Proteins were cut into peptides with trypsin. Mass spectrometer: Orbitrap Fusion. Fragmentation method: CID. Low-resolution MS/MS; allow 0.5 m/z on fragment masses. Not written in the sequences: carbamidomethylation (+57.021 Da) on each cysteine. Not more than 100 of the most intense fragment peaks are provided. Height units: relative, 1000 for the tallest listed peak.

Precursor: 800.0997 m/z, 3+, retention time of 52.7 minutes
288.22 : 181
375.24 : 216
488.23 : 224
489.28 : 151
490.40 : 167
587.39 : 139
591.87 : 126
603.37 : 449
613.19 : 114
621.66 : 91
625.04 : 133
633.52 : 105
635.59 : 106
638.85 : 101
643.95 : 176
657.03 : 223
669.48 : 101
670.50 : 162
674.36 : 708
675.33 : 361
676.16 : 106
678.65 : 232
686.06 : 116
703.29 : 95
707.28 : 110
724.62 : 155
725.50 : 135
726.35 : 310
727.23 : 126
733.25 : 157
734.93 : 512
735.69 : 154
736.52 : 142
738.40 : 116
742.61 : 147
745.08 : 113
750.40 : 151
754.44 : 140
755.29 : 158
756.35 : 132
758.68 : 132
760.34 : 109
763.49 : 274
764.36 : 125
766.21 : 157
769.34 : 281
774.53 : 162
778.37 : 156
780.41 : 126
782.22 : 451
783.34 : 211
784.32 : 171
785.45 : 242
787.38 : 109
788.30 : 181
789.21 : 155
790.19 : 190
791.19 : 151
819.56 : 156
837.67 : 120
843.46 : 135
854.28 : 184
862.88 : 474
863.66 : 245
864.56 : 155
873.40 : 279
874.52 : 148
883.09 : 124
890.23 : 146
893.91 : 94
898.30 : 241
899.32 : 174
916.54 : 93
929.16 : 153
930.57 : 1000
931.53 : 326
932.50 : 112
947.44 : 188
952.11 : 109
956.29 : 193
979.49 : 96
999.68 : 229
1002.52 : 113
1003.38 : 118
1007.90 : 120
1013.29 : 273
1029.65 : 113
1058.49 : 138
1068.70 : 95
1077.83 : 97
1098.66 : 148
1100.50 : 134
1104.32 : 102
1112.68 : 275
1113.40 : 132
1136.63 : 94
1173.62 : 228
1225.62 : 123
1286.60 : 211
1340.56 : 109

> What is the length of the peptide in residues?
23 residues in total.

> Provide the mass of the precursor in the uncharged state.
By the relation M = (m/z − 1.00728) × 3, M is 2397.277 Da.

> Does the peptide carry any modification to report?
None.

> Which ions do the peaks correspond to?
375.24 y3; 488.23 y4; 587.39 y12^2; 603.37 y5; 643.95 y13^2; 674.36 y6; 675.33 y6+i; 726.35 b14-18^2 or b14-17^2; 734.93 b14^2; 763.49 b15^2; 862.88 b17^2; 873.40 y8; 874.52 y8+i; 930.57 y9; 931.53 y9+i; 956.29 b19^2; 999.68 b9; 1058.49 y11; 1112.68 b10 or b22^2; 1173.62 y12; 1225.62 b11; 1286.60 y13

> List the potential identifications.
VVLNKENTTIIDGAGAQADIEAR - confident